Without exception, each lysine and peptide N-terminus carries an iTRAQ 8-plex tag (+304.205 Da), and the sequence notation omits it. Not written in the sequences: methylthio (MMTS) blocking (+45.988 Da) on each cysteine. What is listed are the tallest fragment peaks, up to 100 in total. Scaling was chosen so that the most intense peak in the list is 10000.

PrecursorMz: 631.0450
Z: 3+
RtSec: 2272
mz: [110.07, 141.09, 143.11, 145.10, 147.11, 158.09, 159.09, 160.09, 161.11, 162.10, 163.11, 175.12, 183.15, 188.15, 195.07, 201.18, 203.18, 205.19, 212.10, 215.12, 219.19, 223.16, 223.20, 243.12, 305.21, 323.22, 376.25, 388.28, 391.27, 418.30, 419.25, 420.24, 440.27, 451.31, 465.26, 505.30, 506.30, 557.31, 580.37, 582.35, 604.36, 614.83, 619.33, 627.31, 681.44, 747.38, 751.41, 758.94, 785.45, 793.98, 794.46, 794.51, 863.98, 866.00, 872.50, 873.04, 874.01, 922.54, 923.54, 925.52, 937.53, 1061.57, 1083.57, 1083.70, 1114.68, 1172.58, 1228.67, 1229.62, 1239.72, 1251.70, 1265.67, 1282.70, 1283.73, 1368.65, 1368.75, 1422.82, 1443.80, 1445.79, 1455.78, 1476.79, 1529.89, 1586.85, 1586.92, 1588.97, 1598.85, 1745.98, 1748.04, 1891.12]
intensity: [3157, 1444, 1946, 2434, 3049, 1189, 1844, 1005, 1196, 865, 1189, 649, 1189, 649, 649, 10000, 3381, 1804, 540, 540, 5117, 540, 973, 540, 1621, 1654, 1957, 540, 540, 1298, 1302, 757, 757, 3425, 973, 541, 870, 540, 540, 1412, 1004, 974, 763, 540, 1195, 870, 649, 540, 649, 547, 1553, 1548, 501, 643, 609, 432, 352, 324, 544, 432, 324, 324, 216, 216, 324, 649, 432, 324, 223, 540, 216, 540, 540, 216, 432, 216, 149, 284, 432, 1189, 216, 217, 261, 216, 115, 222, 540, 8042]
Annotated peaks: 451.31: y1, 376.25: b1, 505.30: b2, 619.33: b3, 747.38: b4, 557.31: b7 2+, 1228.67: b8, 614.83: b8 2+, 1422.82: b10-H2O, 1891.12: p, 305.21: tag ion
Rank 1: AENQPIRDVLK
Certainty: high, 90%
Not ruled out: none close
Theoretical neutral mass: 1890.1148 Da
Mass error: -0.9 ppm
Intensity explained: 20%
Backbone bonds with an ion: 7 of 10
Organism: Homo sapiens
Observed mass: 1890.113 Da
Residues whose order the peaks leave open: P5-R7, V9-L10

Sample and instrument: This sample is of Homo sapiens origin. Sample details: strain: Calu-3; material: cells. Protease used: trypsin. Data acquired on TripleTOF 5600.